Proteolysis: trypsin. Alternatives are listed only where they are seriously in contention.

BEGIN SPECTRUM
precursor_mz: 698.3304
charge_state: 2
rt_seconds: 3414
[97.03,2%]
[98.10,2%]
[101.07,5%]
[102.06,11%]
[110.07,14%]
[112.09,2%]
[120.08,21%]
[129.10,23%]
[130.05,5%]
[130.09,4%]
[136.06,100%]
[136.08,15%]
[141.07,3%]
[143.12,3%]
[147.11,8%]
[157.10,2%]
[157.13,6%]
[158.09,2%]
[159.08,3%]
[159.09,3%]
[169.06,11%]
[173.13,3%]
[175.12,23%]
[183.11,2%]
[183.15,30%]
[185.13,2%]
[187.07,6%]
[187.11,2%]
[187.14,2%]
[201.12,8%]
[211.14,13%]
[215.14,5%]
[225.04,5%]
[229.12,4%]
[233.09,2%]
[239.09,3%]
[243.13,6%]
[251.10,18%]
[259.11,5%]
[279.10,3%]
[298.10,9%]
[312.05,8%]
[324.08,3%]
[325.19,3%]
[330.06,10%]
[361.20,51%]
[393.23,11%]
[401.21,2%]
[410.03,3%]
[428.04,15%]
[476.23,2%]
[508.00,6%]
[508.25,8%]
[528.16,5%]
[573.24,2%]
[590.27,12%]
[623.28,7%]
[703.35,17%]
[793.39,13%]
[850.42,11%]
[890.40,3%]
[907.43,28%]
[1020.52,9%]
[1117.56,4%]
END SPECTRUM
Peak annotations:
112.09,imm. R-NH3
120.08,imm. F
136.08,imm. Y
158.09,y1-NH3
175.12,y1
251.10,a2
279.10,b2
325.19,PLN internal
393.23,y3
508.25,y4
623.28,y5
793.39,y7
890.40,y8-NH3
907.43,y8
1020.52,y9
1117.56,y10
Putative IDs: {"DYPLNGIDDAFR": "very strong, 99%"}
Calculated mass: 1394.6466 Da
Share of listed intensity explained: 27%
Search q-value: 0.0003
Measured neutral mass: 1394.646 Da